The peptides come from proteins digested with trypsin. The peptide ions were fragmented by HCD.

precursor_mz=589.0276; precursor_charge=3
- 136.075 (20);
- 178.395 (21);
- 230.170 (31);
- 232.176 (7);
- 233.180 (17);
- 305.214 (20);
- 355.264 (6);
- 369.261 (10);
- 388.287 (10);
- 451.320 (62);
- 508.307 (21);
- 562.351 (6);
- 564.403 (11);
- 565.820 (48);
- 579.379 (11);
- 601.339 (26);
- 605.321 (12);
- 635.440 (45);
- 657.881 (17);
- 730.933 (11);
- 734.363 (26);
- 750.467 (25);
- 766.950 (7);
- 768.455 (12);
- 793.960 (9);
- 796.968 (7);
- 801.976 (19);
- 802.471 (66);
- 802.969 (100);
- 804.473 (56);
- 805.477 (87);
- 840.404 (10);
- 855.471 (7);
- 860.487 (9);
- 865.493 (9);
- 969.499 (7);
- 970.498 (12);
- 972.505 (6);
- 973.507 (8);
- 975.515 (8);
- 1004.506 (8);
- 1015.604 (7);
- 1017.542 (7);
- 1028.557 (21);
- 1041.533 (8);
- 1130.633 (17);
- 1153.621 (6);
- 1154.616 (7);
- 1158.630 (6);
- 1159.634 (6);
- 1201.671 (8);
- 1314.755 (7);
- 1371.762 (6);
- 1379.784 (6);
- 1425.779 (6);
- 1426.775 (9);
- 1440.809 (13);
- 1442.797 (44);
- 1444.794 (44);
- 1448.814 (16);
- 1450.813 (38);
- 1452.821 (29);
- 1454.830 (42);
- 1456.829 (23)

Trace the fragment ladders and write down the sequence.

For precursor m/z 589.0276 and charge 3+: neutral mass 1764.061 Da.

y-ion series, C-terminus onward, starting at 19.018 (water plus a proton):
y1 451.320: +432.302 = K(+304.21)
y2 564.403: +113.083 = L/I
y3 635.440: +71.037 = A
y4 750.467: +115.027 = D
y5 865.493: +115.026 = D
y6 1028.557: +163.064 = Y
Delta mass, final y ion to intact peptide (MH+): 736.51 = K(+304.21) with the terminal +304.21

b ions read from the N-terminal end; the starting point is a proton (1.007):
b? 1015.604: +1014.597 = a stretch of undetermined residues
b? 1130.633: +115.029 = D
b? 1201.671: +71.038 = A
b? 1314.755: +113.084 = L/I
Remaining mass between the last b ion and MH+ - H2O: 432.30 = K(+304.21)

Spectrum assigned to (+304.21)-K(+304.21)YDDAIK(+304.21) (calc. 1764.060 Da). The masses do not tell L from I, so that choice is not read from the ladders.

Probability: 99%
What each peak is: 136.075 immonium Y, 305.214 tag ion, 369.261 b1 2+, 451.320 y1, 508.307 b3 2+, 564.403 y2, 565.820 b4 2+, 601.339 b5 2+, 635.440 y3, 657.881 b6 2+, 750.467 y4, 865.493 y5, 1015.604 b3, 1028.557 y6, 1130.633 b4, 1201.671 b5, 1314.755 b6